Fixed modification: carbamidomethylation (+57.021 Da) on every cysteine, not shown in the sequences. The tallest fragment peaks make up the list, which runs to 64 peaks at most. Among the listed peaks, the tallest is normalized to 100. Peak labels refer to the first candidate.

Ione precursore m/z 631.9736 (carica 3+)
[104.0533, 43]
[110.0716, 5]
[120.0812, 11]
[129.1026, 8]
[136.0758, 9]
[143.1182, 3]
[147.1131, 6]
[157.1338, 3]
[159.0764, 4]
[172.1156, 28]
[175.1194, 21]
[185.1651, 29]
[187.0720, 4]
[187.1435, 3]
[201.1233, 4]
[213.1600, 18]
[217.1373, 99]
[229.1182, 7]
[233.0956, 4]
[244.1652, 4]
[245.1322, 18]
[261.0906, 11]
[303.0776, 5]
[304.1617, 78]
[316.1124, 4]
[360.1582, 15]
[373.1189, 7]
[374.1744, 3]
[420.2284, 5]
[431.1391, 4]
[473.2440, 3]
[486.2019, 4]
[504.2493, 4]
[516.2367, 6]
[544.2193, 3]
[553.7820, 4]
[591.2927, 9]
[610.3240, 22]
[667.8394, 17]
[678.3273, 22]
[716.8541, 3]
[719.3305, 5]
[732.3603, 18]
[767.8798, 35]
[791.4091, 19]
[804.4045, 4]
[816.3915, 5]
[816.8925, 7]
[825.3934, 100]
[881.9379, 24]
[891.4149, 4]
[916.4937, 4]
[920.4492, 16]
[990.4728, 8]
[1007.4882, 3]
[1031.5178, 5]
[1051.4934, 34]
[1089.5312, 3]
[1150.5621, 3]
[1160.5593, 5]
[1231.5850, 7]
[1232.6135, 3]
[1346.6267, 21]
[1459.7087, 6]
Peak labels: 175.1194 = y1 +R, 304.1617 = y2 +E, 516.2367 = y4 +PD, 1007.4882 = y8, 504.2493 = y8^2, 553.7820 = y9^2 +V, 610.3240 = y10^2 +L, 667.8394 = y11^2 +D, 732.3603 = y12^2 +E, 767.8798 = y13^2 +A, 825.3934 = y14^2 +D, 881.9379 = y15^2 +L, 245.1322 = b2 +ML, 360.1582 = b3 +D, 990.4728 = y8-17, 1089.5312 = y9-17, 816.3915 = y14-18^2, 217.1373 = a2, 159.0764 = int(DA-28), 187.0720 = int(DA), 201.1233 = int(LD-28), 229.1182 = int(LD), 316.1124 = int(DAE), 431.1391 = int(DAED), 104.0533 = M immonium, 136.0758 = Y immonium, 816.8925 = y14-18^2 13C
Potential peptides: {"MLDAEDLVYTARPDER": 0.99}
Mods: none | Monoisotopic mass: 1892.8938 Da | Precursor mass error: +2.7 ppm | Cleavages seen: 11 of 15 | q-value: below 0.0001 | Protein's organism: Homo sapiens | Measured neutral mass: 1892.899 Da | Order not fixed by the main ion series: Y9-R12, P13-D14
Probably co-isolated: LVMELSGEMVR (2+), giving 213.1600 = b2, 473.2440 = b4, 591.2927 = y5, 678.3273 = y6, 791.4091 = y7, 920.4492 = y8, 1051.4934 = y9, 1150.5621 = y10

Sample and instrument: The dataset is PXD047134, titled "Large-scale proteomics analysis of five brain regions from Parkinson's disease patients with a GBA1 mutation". Derived from Homo sapiens. Enzymatic digestion was performed using trypsin. These are HCD spectra acquired on Q Exactive HF.